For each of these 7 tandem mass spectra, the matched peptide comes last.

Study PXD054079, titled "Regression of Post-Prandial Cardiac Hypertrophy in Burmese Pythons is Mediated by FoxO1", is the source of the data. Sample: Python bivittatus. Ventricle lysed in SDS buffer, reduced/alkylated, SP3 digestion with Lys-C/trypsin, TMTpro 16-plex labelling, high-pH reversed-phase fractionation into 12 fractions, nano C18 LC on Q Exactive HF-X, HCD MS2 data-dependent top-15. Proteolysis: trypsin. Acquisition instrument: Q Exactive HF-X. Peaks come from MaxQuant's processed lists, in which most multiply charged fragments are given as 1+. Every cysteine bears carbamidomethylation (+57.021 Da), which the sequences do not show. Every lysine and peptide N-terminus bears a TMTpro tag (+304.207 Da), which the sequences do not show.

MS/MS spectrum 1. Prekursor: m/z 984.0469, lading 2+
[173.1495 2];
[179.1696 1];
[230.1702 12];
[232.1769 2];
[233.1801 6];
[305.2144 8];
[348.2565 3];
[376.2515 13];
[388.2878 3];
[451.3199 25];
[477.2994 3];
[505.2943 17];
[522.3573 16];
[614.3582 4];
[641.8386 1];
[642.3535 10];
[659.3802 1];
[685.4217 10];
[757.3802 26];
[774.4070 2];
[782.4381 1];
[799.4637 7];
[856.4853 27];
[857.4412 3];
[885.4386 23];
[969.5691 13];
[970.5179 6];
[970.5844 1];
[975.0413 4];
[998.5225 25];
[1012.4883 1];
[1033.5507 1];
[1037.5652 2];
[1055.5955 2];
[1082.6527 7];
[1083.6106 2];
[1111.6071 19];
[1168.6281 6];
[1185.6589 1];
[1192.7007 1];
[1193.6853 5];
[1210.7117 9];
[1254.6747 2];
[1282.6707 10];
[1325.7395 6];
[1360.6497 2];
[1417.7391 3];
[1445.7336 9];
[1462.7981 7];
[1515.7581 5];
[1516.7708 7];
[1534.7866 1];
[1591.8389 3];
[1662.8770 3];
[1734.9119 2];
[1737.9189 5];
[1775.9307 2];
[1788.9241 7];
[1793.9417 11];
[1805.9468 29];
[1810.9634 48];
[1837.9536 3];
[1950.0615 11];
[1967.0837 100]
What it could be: {"AEHDQLLGNYAK": "high, 99%"}
Formula: C75[13C]14H141N19[15N]4O26
Explained intensity: 72%
Backbone bonds with an ion: 11 of 11
Source protein: Lamin-B1 (LMNB1, A0A9F5IP76)
Precursor neutral mass: 1966.079 Da
Stretches of unproven order: none
Peaks accounted for: 1967.0837 [p]; 856.4853 [y5]; 757.3802 [b4]; 451.3199 [y1]; 998.5225 [b6]; 885.4386 [b5]; 1111.6071 [b7]; 505.2943 [b2]; 522.3573 [y2]; 376.2515 [b1]; 969.5691 [y6]; 1282.6707 [b9]; 642.3535 [b3]; 685.4217 [y3]; 1210.7117 [y8]; 1445.7336 [b10]; 305.2144 [intact tag]; 1462.7981 [y10]; 799.4637 [y4]; 1516.7708 [b11]; 1082.6527 [y7]; 1168.6281 [b8]; 1325.7395 [y9]; 1193.6853 [y8-NH3]; 614.3582 [a3]; 975.0413 [p-H2O²⁺]; 1417.7391 [a10]; 348.2565 [a1]; 1591.8389 [y11]; 857.4412 [a5]; 477.2994 [a2]; 1083.6106 [a7]; 1254.6747 [a9]; 641.8386 [b9²⁺]; 782.4381 [y4-NH3]

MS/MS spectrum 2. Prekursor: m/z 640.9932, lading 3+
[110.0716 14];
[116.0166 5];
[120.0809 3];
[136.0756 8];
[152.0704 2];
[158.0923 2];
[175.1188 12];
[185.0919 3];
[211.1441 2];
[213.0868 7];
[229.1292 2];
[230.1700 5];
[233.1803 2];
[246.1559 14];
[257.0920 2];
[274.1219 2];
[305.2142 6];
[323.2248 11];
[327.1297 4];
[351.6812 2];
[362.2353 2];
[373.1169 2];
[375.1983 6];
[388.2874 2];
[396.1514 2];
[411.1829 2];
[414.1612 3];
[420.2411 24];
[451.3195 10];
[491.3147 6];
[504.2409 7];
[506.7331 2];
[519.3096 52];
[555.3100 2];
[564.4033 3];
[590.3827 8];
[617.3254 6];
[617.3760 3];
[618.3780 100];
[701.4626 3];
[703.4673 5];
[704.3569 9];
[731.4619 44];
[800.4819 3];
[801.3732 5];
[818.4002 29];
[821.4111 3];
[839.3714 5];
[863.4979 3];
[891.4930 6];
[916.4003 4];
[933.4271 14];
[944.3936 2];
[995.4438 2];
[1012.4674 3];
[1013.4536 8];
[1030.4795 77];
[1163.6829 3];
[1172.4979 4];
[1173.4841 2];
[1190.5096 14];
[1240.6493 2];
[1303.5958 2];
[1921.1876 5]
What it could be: {"DVVICPDNSLEEAR": "high, 99%"}
Formula: C74[13C]7H134N20[15N]2O29S
Explained intensity: 82%
Backbone bonds with an ion: 13 of 13
Source protein: Parkinson disease protein 7 homolog (PARK7, A0A9F5MPH5)
Precursor neutral mass: 1919.958 Da
Stretches of unproven order: none
Peaks accounted for: 618.3780 [b3]; 1030.4795 [y9]; 519.3096 [b2]; 731.4619 [b4]; 818.4002 [y7]; 420.2411 [b1]; 246.1559 [y2]; 933.4271 [y8]; 1190.5096 [y10]; 175.1188 [y1]; 704.3569 [y6]; 590.3827 [a3]; 1013.4536 [y9-NH3]; 504.2409 [y4]; 213.0868 [internal PD]; 617.3254 [y5]; 891.4930 [b5]; 375.1983 [y3]; 491.3147 [a2]; 305.2142 [intact tag]; 801.3732 [y7-NH3]; 703.4673 [a4]; 327.1297 [internal PDN]; 1172.4979 [y10-H2O]; 916.4003 [y8-NH3]; 185.0919 [internal PD-CO]; 863.4979 [a5]; 414.1612 [internal PDNS]; 1012.4674 [y9-H2O]; 1303.5958 [y11]; 158.0923 [y1-NH3]; 373.1169 [internal CPD]; 274.1219 [internal IC]; 1173.4841 [y10-NH3]; 506.7331 [y9-H2O²⁺]; 229.1292 [y2-NH3]

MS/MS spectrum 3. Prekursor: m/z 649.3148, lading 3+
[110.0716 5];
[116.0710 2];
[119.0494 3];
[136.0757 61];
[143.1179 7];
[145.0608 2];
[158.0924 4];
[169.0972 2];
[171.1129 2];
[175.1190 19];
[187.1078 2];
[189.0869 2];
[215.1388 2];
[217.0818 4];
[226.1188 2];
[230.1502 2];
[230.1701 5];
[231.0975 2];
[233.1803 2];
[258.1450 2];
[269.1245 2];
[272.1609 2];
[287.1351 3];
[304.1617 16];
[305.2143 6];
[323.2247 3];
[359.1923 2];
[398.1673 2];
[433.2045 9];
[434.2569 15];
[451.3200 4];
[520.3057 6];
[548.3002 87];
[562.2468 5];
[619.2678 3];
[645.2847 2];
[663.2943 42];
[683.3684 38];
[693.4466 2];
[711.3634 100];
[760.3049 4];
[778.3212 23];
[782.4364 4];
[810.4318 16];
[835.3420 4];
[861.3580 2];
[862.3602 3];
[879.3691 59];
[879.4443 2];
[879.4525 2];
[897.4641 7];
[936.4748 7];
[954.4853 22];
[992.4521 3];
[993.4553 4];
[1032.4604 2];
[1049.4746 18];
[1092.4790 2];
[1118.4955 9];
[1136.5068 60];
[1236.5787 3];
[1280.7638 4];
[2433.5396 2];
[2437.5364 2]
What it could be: {"ENYVSGITDTEEER": "high, 99%"}
Formula: C75[13C]7H129N19[15N]2O33
Explained intensity: 92%
Backbone bonds with an ion: 13 of 13
Source protein: Myomesin-1-like (LOC103061972, A0A9F2QWU4)
Precursor neutral mass: 1944.923 Da
Stretches of unproven order: none
Peaks accounted for: 711.3634 [b3]; 548.3002 [b2]; 136.0757 [Imm-Y]; 1136.5068 [y10]; 879.3691 [y7]; 663.2943 [y5]; 683.3684 [a3]; 778.3212 [y6]; 954.4853 [b6]; 175.1190 [y1]; 1049.4746 [y9]; 304.1617 [y2]; 810.4318 [b4]; 434.2569 [b1]; 1118.4955 [y10-H2O]; 433.2045 [y3]; 897.4641 [b5]; 143.1179 [internal GI-CO]; 936.4748 [b6-H2O]; 520.3057 [a2]; 305.2143 [intact tag]; 562.2468 [y4]; 217.0818 [internal TD]; 782.4364 [a4]; 760.3049 [y6-H2O]; 158.0924 [y1-NH3]; 287.1351 [y2-NH3]; 992.4521 [y8]; 359.1923 [internal SGIT]; 215.1388 [internal IT]; 645.2847 [y5-H2O]; 231.0975 [internal TE]; 879.4525 [b5-H2O]; 861.3580 [y7-H2O]; 272.1609 [internal GIT]; 171.1129 [internal GI]; 258.1450 [internal SGI]; 145.0608 [internal SG]; 187.1078 [internal VS]; 189.0869 [internal TD-CO]; 169.0972 [internal VS-H2O]

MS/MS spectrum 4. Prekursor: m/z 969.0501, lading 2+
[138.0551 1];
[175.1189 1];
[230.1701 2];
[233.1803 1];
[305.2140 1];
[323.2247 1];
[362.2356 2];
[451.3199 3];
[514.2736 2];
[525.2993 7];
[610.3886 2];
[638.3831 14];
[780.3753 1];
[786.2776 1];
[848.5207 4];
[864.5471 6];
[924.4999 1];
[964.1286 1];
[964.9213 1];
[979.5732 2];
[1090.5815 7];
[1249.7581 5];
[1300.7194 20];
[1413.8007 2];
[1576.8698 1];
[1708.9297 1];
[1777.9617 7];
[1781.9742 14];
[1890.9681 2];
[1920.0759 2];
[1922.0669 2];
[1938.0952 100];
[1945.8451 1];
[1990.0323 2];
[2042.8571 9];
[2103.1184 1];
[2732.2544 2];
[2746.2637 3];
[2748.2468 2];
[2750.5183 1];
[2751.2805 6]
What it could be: {"GYIPIPVIHEGNAPR": "fairly high, 90%"}
Formula: C83[13C]7H142N22[15N]2O23
Explained intensity: 15%
Backbone bonds with an ion: 7 of 14
Source protein: BAG family molecular chaperone regulator 3 isoform X1 (BAG3, A0A9F2R0U2)
Precursor neutral mass: 1936.086 Da
Stretches of unproven order: P4-I5, P6-I8, H9-E10, G11-P14
Peaks accounted for: 638.3831 [b3]; 525.2993 [b2]; 848.5207 [b5]; 610.3886 [a3]; 514.2736 [y5]; 362.2356 [b1]; 305.2140 [intact tag]; 780.3753 [y7]; 1576.8698 [b12-H2O]; 175.1189 [y1]

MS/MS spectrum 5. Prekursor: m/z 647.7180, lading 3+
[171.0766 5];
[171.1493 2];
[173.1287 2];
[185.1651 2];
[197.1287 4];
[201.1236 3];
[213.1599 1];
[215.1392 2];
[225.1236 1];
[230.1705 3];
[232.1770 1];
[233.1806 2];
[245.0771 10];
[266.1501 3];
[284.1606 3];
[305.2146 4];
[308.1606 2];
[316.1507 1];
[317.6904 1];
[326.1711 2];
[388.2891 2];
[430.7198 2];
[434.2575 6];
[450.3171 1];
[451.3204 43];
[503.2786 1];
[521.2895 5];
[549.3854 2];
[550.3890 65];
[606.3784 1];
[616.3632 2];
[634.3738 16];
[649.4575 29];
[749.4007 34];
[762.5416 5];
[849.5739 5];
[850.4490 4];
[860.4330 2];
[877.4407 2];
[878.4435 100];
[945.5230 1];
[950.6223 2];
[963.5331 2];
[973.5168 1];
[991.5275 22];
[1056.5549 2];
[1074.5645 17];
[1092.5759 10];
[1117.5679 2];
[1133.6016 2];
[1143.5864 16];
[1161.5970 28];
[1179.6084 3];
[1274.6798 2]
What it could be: {"ESLDELTSLVVK": "high, 99%"}
Formula: C74[13C]14H151N15[15N]4O28
Explained intensity: 88%
Backbone bonds with an ion: 11 of 11
Source protein: Insulin-degrading enzyme (IDE, A0A9F5J2X2)
Precursor neutral mass: 1940.132 Da
Stretches of unproven order: none
Peaks accounted for: 878.4435 [b5]; 550.3890 [y2]; 451.3204 [y1]; 749.4007 [b4]; 649.4575 [y3]; 1161.5970 [b8-H2O]; 991.5275 [b6]; 1074.5645 [b7-H2O]; 634.3738 [b3]; 1092.5759 [b7]; 245.0771 [internal DE]; 434.2575 [b1]; 521.2895 [b2]; 849.5739 [y5]; 762.5416 [y4]; 197.1287 [internal LT-H2O]; 850.4490 [a5]; 305.2146 [intact tag]; 1179.6084 [b8]; 201.1236 [internal SL]; 616.3632 [b3-H2O]; 173.1287 [internal SL-CO]; 215.1392 [internal LT]; 963.5331 [a6]; 1274.6798 [b9-H2O]; 185.1651 [internal LV-CO]; 950.6223 [y6]; 860.4330 [b5-H2O]; 973.5168 [b6-H2O]; 316.1507 [internal SLD]; 606.3784 [a3]; 503.2786 [b2-H2O]; 213.1599 [internal LV]

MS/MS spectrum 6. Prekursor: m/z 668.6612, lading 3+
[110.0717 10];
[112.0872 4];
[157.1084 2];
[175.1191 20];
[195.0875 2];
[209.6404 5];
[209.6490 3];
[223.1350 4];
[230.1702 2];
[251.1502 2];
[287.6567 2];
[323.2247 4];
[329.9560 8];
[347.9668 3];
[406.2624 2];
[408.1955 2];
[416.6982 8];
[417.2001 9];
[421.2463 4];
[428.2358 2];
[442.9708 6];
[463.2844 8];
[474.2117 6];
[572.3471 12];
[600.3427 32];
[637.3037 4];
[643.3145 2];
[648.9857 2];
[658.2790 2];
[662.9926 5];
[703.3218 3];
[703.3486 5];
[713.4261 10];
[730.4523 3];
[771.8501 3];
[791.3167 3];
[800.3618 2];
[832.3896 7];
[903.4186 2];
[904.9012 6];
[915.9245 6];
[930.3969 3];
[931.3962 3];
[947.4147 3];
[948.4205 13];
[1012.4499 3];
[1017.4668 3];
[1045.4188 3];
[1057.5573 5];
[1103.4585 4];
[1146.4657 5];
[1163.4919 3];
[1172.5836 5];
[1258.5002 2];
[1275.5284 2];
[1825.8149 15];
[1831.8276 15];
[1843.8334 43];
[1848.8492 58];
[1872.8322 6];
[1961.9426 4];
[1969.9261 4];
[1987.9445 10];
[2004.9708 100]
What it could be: {"TGHLQTDDEEENRR": "high, 99%"}
Formula: C74[13C]7H131N25[15N]2O32
Explained intensity: 33%
Backbone bonds with an ion: 11 of 13
Source protein: Palmdelphin (PALMD, A0A9F5N0K7)
Precursor neutral mass: 2002.962 Da
Stretches of unproven order: T6-D7, N12-R13
Peaks accounted for: 600.3427 [b3]; 175.1191 [y1]; 572.3471 [a3]; 110.0717 [Imm-H]; 713.4261 [b4]; 416.6982 [y6²⁺]; 463.2844 [b2]; 832.3896 [y6]; 474.2117 [y7²⁺]; 703.3486 [y5]; 1146.4657 [y9-NH3]; 1057.5573 [b7]; 1172.5836 [b8]; 662.9926 [p-NH3³⁺]; 421.2463 [b5²⁺]; 223.1350 [y3²⁺]; 112.0872 [Imm-R-NH3]; 771.8501 [b11-NH3²⁺]; 947.4147 [y7]; 1163.4919 [y9]; 1045.4188 [y8-NH3]; 931.3962 [y7-NH3 isotope]; 930.3969 [y7-NH3]; 428.2358 [y3-NH3]; 157.1084 [y1-H2O]; 287.6567 [y4²⁺]; 406.2624 [b1]

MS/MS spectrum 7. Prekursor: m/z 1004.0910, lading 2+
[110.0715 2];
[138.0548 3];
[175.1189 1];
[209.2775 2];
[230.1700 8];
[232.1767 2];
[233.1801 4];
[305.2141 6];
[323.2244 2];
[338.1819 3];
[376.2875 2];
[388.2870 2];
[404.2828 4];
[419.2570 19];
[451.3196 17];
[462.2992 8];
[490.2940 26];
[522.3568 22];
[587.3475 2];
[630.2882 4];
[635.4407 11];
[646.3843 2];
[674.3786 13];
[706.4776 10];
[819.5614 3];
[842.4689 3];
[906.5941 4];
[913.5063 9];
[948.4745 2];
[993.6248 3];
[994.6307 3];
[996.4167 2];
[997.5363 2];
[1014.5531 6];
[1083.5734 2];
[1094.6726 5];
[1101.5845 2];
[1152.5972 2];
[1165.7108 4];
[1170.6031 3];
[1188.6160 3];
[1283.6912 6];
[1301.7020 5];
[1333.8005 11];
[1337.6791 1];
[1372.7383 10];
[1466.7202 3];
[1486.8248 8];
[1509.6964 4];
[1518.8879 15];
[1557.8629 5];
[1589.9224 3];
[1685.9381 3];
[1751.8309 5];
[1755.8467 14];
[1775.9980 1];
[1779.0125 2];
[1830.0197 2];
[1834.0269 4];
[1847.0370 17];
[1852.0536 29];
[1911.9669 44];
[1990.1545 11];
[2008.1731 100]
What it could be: {"NAPSPAATSSLAIAK": "high, 99%"}
Formula: C76[13C]14H153N19[15N]4O27
Explained intensity: 41%
Backbone bonds with an ion: 13 of 14
Source protein: L-2-hydroxyglutarate dehydrogenase, mitochondrial (L2HGDH, A0A9F2NQW5)
Precursor neutral mass: 2006.167 Da
Stretches of unproven order: P5-A6
Peaks accounted for: 490.2940 [b2]; 522.3568 [y2]; 419.2570 [b1]; 451.3196 [y1]; 674.3786 [b4]; 635.4407 [y3]; 1333.8005 [y11]; 706.4776 [y4]; 1372.7383 [b12]; 913.5063 [b7]; 462.2992 [a2]; 1283.6912 [b11-H2O]; 305.2141 [intact tag]; 1014.5531 [b8]; 1301.7020 [b11]; 1094.6726 [y8]; 1165.7108 [y9]; 906.5941 [y6]; 819.5614 [y5]; 842.4689 [b6]; 1170.6031 [b10-H2O]; 1188.6160 [b10]; 994.6307 [y7 isotope]; 993.6248 [y7]; 646.3843 [a4]; 1101.5845 [b9]; 587.3475 [b3]; 1083.5734 [b9-H2O]